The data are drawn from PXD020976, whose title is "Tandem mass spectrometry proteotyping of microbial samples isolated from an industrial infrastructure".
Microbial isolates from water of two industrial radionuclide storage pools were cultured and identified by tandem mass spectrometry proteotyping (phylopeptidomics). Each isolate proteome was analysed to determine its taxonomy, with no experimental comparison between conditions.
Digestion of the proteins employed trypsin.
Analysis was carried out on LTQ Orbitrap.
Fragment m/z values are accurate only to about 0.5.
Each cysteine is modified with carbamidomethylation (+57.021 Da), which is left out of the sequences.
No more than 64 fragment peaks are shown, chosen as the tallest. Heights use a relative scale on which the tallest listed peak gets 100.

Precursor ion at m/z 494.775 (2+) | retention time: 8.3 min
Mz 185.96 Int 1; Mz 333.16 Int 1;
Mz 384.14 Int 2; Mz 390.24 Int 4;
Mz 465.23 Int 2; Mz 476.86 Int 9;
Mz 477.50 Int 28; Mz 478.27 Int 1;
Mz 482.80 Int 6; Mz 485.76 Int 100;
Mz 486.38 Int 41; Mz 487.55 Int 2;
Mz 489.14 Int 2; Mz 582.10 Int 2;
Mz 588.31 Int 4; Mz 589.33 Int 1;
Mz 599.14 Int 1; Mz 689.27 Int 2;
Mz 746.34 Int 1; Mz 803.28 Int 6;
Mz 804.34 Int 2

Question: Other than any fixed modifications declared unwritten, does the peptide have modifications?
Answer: No reportable modification.

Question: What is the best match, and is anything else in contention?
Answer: {"ANGGTVVGSVK": "99%"}

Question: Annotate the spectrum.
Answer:
- 485.76: precursor-H2O^2+
- 803.28: y(9)
- 588.31: y(6)
- 390.24: y(4)
- 804.34: y(9) 13C
- 489.14: y(5)
- 582.10: b(7)-NH3
- 333.16: y(3)
- 589.33: y(6) 13C

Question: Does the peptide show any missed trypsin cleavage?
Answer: No missed cleavages.